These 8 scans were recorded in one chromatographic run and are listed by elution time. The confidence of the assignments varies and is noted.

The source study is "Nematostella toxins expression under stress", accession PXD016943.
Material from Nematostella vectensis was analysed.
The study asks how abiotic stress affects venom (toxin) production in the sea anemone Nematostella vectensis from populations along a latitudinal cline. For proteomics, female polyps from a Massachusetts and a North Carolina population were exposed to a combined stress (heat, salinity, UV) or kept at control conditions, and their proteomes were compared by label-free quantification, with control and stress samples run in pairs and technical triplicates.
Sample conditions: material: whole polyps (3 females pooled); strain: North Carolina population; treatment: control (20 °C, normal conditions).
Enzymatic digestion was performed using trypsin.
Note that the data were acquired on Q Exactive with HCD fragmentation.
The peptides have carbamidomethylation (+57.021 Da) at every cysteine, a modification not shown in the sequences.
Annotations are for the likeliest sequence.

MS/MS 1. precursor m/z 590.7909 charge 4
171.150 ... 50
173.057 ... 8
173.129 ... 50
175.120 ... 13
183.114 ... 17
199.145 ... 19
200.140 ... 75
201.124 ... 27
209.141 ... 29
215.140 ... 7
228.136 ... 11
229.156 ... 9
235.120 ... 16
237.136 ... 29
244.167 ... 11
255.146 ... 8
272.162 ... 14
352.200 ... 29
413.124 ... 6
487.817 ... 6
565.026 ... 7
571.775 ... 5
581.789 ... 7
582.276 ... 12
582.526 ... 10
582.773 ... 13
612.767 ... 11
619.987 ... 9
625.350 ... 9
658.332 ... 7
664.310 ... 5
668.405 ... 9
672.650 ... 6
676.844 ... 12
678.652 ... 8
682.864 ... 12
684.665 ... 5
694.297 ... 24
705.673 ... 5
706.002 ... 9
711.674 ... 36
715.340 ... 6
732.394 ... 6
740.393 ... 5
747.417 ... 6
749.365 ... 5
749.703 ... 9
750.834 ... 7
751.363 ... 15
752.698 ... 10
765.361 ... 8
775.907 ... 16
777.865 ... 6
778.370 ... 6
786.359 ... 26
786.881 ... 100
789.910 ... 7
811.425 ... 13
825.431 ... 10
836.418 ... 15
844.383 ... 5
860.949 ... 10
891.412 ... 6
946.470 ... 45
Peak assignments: {"a2": 200.140, "b2": 228.136, "y2-H2O": 237.136, "y2": 255.146, "y3": 352.200, "int. CDH": 413.124, "y8++": 487.817, "y16+++": 619.987, "y10++": 625.350, "y17+++": 658.332, "y11++": 682.864, "y18+++": 711.674, "y12++": 732.394, "y19+++": 749.365, "y19+++ M+1": 749.703, "y13++": 789.910, "y14++": 825.431, "y15++": 860.949}
Sequence: NICDHAADVDCDRKPLKPHV, firm
Explained intensity: 29%

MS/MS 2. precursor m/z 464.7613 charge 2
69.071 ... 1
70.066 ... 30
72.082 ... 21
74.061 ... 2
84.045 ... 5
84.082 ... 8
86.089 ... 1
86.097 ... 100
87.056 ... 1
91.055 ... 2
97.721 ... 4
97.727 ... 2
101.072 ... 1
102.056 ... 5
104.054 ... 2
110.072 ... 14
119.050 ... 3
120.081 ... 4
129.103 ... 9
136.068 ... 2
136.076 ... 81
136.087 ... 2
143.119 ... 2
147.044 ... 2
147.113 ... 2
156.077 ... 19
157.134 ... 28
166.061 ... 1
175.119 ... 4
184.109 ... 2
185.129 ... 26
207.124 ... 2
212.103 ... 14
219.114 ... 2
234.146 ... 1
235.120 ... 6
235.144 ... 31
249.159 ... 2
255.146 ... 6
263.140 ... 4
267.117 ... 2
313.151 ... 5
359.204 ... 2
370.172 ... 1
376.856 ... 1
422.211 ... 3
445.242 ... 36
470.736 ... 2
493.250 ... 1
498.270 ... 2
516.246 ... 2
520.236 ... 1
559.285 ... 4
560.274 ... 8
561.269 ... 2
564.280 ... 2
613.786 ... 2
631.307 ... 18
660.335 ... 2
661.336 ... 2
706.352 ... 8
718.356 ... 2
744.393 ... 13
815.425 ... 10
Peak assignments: {"P immonium": 70.066, "K-NH3 immonium": 84.082, "L/I immonium": 86.097, "N immonium": 87.056, "y1-H2O": 129.103, "y1": 147.113, "a2": 157.134, "int. PN-CO": 184.109, "b2": 185.129, "int. PN": 212.103, "y2": 234.146, "y4": 445.242, "y5": 560.274, "y6": 631.307, "y7": 744.393, "y8": 815.425}
Sequence: LAIADPNSK, firm
Explained intensity: 52%
Taxon: Nematostella vectensis

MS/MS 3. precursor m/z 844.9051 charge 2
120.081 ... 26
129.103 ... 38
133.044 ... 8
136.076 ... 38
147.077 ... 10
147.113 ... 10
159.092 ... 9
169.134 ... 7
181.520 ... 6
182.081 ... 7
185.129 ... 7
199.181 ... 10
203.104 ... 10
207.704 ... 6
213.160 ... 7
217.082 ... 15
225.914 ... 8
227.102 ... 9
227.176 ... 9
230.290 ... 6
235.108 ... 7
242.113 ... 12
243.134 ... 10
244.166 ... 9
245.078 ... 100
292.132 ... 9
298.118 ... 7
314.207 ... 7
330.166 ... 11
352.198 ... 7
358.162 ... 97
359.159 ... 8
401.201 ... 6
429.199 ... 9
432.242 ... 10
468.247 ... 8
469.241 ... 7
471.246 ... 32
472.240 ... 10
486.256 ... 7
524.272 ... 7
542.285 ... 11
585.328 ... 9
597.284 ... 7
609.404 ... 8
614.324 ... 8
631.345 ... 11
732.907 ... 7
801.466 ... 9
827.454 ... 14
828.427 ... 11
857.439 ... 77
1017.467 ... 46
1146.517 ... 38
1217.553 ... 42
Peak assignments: {"y1-H2O": 129.103, "C(cam) immonium": 133.044, "y1": 147.113, "int. LA": 185.129, "int. IL-CO": 199.181, "a2": 217.082, "int. PE": 227.102, "int. IL": 227.176, "int. EI": 243.134, "b2": 245.078, "a3": 330.166, "b3": 358.162, "y4": 432.242, "b4": 471.246, "b5-H2O": 524.272, "b5": 542.285, "y6-NH3": 614.324, "y6": 631.345, "y8": 857.439, "y9": 1017.467, "y10": 1146.517, "y11": 1217.553}
Sequence: DEILAECPEAQVEGK as its M+1 isotope, firm
Explained intensity: 66%
Taxon: Nematostella vectensis

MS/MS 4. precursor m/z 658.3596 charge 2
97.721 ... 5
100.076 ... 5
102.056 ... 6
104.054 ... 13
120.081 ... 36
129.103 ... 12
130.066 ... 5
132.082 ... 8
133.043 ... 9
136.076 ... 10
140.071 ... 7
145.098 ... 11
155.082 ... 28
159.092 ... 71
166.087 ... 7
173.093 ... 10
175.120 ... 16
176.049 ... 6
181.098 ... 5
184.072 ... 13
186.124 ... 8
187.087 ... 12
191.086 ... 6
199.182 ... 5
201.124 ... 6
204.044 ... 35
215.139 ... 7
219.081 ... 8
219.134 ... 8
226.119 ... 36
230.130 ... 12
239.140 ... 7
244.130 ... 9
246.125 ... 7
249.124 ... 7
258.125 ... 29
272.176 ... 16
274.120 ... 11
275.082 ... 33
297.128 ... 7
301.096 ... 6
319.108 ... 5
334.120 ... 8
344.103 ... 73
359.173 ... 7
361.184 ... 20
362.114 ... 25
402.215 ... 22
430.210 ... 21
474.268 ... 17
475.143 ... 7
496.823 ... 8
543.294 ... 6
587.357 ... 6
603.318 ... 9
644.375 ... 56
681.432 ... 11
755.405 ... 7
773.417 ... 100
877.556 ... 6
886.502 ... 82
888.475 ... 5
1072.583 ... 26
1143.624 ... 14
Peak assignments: {"E immonium": 102.056, "a2": 145.098, "b2-H2O": 155.082, "W immonium": 159.092, "b2": 173.093, "y1": 175.120, "b3-H2O": 226.119, "int. AW-CO": 230.130, "b3": 244.130, "int. AW": 258.125, "int. TAW": 359.173, "y3": 361.184, "a4": 402.215, "b4": 430.210, "y4": 474.268, "b5": 543.294, "y5": 587.357, "y6": 644.375, "y7-H2O": 755.405, "y7": 773.417, "y8": 886.502, "y9": 1072.583, "y10": 1143.624}
Sequence: ATAWIEGILGER, firm
Explained intensity: 56%
Taxon: Nematostella vectensis

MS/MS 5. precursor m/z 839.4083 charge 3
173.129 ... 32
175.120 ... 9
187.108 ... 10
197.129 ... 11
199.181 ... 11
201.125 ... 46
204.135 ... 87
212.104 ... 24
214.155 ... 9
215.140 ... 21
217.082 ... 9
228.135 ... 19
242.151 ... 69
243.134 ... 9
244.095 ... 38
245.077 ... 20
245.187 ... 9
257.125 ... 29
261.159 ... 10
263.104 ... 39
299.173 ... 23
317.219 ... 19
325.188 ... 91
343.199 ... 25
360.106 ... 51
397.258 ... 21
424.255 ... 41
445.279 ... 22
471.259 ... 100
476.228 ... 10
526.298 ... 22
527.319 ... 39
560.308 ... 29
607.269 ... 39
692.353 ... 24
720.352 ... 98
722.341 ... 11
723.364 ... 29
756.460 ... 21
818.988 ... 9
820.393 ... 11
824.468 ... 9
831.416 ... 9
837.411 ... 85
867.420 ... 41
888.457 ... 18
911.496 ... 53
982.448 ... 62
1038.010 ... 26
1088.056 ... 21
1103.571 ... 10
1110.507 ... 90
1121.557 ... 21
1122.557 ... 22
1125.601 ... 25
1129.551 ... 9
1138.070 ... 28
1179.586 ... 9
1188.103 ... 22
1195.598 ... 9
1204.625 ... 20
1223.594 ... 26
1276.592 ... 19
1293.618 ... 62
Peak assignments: {"y2-NH3": 187.108, "y2": 204.135, "int. QIG": 299.173, "y3": 317.219, "y4": 445.279, "b4": 476.228, "y5": 560.308, "b5": 607.269, "a6": 692.353, "b6": 720.352, "y6": 723.364, "y7-NH3": 820.393, "y7": 837.411, "b7": 867.420, "b8": 982.448, "b9": 1110.507, "y10": 1121.557, "y10 M+1": 1122.557, "a10": 1195.598, "b10": 1223.594, "y12-NH3": 1276.592, "y12": 1293.618}
Sequence: RDGFMLFDQIGDGNINYDQIGK, firm
Explained intensity: 43%
Taxon: Nematostella vectensis

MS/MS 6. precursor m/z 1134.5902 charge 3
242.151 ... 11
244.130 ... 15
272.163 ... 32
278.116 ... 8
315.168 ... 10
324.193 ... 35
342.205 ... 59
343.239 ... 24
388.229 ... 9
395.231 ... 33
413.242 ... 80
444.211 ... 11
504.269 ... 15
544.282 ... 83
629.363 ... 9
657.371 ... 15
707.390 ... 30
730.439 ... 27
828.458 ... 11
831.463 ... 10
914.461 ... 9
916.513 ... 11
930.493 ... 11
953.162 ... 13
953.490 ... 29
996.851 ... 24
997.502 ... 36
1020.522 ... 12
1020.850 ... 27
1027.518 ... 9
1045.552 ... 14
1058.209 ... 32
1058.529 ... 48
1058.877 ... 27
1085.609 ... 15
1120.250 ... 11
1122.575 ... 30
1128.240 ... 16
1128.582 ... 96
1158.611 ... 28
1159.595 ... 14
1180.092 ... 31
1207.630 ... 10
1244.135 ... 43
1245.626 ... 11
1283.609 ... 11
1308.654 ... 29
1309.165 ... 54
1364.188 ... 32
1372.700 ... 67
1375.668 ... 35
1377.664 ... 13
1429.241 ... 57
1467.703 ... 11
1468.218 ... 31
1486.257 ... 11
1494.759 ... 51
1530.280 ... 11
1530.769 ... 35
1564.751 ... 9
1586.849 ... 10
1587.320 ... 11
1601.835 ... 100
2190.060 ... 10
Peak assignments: {"int. IQ": 242.151, "int. KD": 244.130, "int. LNS": 315.168, "b3-H2O": 324.193, "b3": 342.205, "b4-H2O": 395.231, "b4": 413.242, "b5": 544.282, "b6": 657.371, "y12++": 707.390, "y14++": 828.458, "b8": 914.461, "y26+++": 1020.522, "y26+++ M+1": 1020.850, "y27+++": 1058.209, "y9": 1085.609, "y19++": 1122.575, "parent-H2O+++": 1128.240, "parent-NH3+++": 1128.582, "y20++": 1180.092, "y21++": 1244.135, "y22++": 1308.654, "y22++ M+1": 1309.165, "y23-NH3++": 1364.188, "y23++": 1372.700, "y24++": 1429.241, "y25-NH3++": 1486.257, "y25++": 1494.759, "y26++": 1530.280, "y26++ M+1": 1530.769, "y27++": 1586.849}
Sequence: EVLAMIQEKDNLMTEELGRDLNSVQQLQR as its M+1 isotope, good
Explained intensity: 61%
Taxon: Nematostella vectensis

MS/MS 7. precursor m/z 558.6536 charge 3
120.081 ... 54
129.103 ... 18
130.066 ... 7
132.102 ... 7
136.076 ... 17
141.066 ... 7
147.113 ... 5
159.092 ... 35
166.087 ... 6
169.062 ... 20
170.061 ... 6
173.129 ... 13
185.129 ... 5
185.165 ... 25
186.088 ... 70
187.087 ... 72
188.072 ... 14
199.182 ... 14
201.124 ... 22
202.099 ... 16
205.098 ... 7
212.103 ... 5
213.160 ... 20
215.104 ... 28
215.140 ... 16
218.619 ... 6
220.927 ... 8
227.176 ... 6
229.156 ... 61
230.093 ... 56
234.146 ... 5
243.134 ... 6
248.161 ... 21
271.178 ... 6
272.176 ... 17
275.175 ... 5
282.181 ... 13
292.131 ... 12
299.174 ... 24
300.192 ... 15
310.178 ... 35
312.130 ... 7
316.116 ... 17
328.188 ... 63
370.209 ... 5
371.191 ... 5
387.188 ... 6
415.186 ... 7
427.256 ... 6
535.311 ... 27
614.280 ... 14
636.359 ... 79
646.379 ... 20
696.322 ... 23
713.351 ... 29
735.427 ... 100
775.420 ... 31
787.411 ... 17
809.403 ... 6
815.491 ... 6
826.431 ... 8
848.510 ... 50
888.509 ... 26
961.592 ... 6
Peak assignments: {"y1-H2O": 129.103, "y1": 147.113, "b2-NH3": 169.062, "b2": 186.088, "y2": 248.161, "a3": 271.178, "b3": 299.174, "int. AED": 316.116, "int. DVI": 328.188, "b4": 370.209, "int. AEDV": 415.186, "y5": 535.311, "b6": 614.280, "y6": 636.359, "b7-NH3": 696.322, "b7": 713.351, "y7": 735.427, "b8-NH3": 809.403, "b8": 826.431, "y8": 848.510, "y9": 961.592}
Sequence: ANIAEDVIIVTSSLTK, firm
Explained intensity: 44%
Taxon: Nematostella vectensis

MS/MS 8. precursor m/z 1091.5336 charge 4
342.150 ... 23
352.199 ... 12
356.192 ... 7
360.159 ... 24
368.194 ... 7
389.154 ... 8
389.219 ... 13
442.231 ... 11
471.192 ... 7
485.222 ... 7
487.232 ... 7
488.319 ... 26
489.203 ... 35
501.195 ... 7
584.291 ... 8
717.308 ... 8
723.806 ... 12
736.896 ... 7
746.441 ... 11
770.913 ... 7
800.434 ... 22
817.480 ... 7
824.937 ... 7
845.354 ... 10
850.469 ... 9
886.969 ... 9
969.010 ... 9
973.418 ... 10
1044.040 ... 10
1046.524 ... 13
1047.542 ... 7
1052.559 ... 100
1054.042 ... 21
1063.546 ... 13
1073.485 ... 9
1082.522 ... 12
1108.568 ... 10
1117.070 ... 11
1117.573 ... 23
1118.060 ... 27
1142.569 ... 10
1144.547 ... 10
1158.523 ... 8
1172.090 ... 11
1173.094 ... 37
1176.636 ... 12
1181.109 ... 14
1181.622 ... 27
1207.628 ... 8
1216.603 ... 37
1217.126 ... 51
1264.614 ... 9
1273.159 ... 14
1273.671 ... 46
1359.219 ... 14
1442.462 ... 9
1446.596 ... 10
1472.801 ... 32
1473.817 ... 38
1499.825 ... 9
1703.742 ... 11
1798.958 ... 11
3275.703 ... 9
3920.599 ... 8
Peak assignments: {"b3-H2O": 342.150, "int. QQV": 356.192, "b3": 360.159, "int. LAQE": 442.231, "b4-H2O": 471.192, "int. MQQV": 487.232, "y4": 488.319, "b4": 489.203, "b6": 717.308, "b7": 845.354, "y16++": 886.969, "b8": 973.418, "y19-NH3++": 1044.040, "y19++": 1052.559, "y20-NH3++": 1108.568, "y20++": 1117.070, "y20++ M+1": 1117.573, "y21-H2O++": 1172.090, "y21++": 1181.109, "y22-H2O++": 1207.628, "y22++": 1216.603, "y23++": 1273.159, "y23++ M+1": 1273.671, "b12": 1446.596, "y13": 1499.825}
Sequence: EVMEPMQQVMNEAEGILAQEPAYGTDIGQVKEELDKVNK as its M+2 isotope, fair; else EVMEPMQQVMN(deam)EAEGILAQEPAYGTDIGQVKEELDKVNK as its M+1 isotope, speculative
The extra dalton could be deamidation or an isotope peak.
Taxon: Nematostella vectensis